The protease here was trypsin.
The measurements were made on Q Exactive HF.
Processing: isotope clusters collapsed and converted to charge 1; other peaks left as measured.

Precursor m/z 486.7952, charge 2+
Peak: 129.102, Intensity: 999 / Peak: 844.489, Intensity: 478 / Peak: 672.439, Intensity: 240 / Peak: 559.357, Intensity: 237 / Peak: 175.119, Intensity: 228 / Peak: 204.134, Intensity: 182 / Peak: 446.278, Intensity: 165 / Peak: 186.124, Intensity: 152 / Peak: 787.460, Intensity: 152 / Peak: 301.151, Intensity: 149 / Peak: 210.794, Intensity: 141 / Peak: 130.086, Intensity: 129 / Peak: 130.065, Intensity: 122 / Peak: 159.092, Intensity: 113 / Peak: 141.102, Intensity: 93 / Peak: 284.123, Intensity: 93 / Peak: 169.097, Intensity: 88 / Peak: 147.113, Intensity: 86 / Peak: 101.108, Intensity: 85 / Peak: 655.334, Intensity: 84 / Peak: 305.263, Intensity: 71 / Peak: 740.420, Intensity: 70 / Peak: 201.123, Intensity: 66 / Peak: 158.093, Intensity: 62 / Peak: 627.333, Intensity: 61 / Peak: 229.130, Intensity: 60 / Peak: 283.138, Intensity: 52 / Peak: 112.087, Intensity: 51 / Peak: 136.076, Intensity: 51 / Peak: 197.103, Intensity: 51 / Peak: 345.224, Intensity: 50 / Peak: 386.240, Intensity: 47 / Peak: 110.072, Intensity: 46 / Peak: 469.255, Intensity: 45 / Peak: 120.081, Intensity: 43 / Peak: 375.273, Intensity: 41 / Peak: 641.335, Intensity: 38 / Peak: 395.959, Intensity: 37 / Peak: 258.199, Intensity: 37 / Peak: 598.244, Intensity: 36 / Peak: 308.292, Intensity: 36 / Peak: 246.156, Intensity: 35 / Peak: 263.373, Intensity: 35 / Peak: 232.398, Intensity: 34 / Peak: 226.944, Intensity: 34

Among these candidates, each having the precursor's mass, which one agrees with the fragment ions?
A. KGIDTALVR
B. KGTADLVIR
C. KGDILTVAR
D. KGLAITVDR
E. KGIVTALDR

C

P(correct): 99%
Ions assigned:
ion	m/z
y1	175.119
y2	246.156
y3	345.224
y4	446.278
y5	559.357
y6	672.439
y7	787.460
y8	844.489
b2	186.124
b3	301.151
y1-NH3	158.093
y2-NH3	229.130
b2-NH3	169.097
b3-H2O	283.138
b3-NH3	284.123
a1	101.108
internal TV	201.123
R-NH3 immonium	112.087